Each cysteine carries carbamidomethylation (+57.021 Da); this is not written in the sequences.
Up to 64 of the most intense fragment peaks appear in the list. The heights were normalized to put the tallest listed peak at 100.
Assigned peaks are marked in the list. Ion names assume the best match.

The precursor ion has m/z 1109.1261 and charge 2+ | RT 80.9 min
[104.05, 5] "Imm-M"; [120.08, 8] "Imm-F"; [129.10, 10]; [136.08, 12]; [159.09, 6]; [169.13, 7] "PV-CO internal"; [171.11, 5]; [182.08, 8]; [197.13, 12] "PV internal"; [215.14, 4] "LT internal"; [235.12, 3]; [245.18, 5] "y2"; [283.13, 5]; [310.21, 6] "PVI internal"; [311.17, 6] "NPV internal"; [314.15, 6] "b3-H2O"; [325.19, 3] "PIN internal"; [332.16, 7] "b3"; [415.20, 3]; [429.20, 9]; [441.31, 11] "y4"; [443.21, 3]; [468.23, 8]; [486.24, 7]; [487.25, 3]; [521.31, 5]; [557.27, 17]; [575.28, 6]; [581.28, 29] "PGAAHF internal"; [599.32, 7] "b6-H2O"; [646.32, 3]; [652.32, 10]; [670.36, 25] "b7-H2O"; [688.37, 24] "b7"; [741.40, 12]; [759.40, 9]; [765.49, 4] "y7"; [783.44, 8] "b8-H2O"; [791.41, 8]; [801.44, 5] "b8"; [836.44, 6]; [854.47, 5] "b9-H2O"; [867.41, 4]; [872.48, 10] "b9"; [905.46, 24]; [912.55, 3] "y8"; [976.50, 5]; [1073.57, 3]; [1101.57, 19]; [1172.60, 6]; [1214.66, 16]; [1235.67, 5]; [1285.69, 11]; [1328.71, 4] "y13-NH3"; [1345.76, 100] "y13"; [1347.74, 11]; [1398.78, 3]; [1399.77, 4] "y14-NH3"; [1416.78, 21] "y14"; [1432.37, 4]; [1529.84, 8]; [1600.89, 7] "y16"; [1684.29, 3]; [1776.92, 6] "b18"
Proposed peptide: LSMLTAALAPGAAHFPINPVIL [0.90]
Modifications: none | Theoretical neutral mass: 2216.2391 Da | Bond coverage: 9 of 21 | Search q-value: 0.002 | Protein match: Cell growth regulator with EF hand domain protein 1 (Cgref1, Q8R1U2) | Residues: 97-118 | Protein's organism: Mus musculus | Residues whose order the peaks leave open: L1-M3, L4-A6, P10-H14, P16-N18, P19-V20

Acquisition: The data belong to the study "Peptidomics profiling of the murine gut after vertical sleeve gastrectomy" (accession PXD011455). The sample analysed here came from Mus musculus. Sample conditions: extract: 80% acetonitrile supernatant, HLB solid phase extraction, reduced and alkylated peptides. Protease: none. The instrument used was Q Exactive.